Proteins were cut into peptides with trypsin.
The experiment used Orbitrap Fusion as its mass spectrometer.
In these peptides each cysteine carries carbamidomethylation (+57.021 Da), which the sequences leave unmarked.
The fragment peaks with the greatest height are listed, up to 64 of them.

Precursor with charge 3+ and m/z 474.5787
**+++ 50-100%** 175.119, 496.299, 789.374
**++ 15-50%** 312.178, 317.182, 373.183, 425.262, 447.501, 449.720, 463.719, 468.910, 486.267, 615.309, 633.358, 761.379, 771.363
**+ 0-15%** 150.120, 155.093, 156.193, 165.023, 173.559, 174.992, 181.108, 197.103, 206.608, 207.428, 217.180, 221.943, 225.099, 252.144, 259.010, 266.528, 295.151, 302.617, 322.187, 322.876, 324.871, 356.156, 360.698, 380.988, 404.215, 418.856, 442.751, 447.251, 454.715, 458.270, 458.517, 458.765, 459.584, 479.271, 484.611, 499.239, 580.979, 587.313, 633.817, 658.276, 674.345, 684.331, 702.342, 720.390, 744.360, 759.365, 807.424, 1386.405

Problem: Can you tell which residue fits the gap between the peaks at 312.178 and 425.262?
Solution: A gap of 113.084 fits leucine or isoleucine (L/I), residue mass 113.084.

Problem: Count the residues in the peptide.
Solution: The peptide is 12 residues long.

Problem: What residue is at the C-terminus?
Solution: R, that is, arginine.

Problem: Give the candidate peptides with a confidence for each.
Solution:
1) RSELESSHALHR 0.99

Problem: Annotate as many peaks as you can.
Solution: 175.119 [y_1], 197.103 [internal SH-CO], 225.099 [internal SH], 295.151 [y_2-NH3], 312.178 [y_2], 317.182 [y_5++], 322.187 [internal HAL], 356.156 [b_3-NH3], 360.698 [y_6++], 373.183 [b_3], 404.215 [y_7++], 425.262 [y_3], 454.715 [b_8-H2O++], 458.270 [a_4], 463.719 [b_8++], 479.271 [y_4-NH3], 486.267 [b_4], 496.299 [y_4], 499.239 [b_9++], 587.313 [a_5], 615.309 [b_5], 633.358 [y_5], 674.345 [a_6], 684.331 [b_6-H2O], 702.342 [b_6], 720.390 [y_6], 761.379 [a_7], 771.363 [b_7-H2O], 789.374 [b_7], 807.424 [y_7]

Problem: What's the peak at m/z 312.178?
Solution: m/z 312.178 is y_2: the last 2 residues (HR), charge 1+.